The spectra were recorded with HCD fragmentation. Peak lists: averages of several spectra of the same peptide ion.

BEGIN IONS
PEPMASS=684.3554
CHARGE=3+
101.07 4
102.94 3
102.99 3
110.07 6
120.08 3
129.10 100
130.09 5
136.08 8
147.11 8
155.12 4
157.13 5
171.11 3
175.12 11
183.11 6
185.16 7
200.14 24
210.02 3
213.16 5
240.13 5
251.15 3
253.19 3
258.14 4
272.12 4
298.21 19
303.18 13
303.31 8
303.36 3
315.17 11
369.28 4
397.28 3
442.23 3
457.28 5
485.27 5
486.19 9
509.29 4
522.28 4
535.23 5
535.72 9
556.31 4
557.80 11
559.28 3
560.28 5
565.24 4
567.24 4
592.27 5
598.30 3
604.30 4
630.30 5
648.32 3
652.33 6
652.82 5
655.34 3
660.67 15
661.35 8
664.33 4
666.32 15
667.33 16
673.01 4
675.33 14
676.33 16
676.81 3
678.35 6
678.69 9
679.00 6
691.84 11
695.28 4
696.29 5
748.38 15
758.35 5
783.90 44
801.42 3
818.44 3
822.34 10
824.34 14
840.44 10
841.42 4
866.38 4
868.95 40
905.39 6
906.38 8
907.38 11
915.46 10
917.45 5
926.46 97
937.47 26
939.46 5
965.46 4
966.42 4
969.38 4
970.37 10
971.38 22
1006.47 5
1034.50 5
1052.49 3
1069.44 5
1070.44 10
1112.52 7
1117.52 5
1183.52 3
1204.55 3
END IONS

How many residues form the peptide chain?
Number of residues: 19.

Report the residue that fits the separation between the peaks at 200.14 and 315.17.
A residue mass of 115.03, that of aspartate (D), matches the observed gap of 115.03.

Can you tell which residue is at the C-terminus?
Arginine, i.e. R.

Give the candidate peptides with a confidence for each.
AKDGLALSSRN(deam)GYLTAEQR, probability 0.99

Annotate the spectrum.
101.07 is immonium Q, 136.08 is immonium Y, 175.12 is y1, 183.11 is b2-NH3, 200.14 is b2, 298.21 is internal LAL, 303.18 is y2, 315.17 is b3, 457.28 is a5, 485.27 is b5, 556.31 is b6, 557.80 is b11++, 604.30 is y5, 648.32 is y11++, 660.67 is y18+++, 678.35 is precursor-H2O+++, 678.69 is precursor-H2O+++ M+1, 691.84 is y12++, 748.38 is y13++, 783.90 is y14++, 801.42 is b16-H2O++, 840.44 is y15++, 868.95 is y16++, 926.46 is y17++, 937.47 is y8, 1034.50 is y9-H2O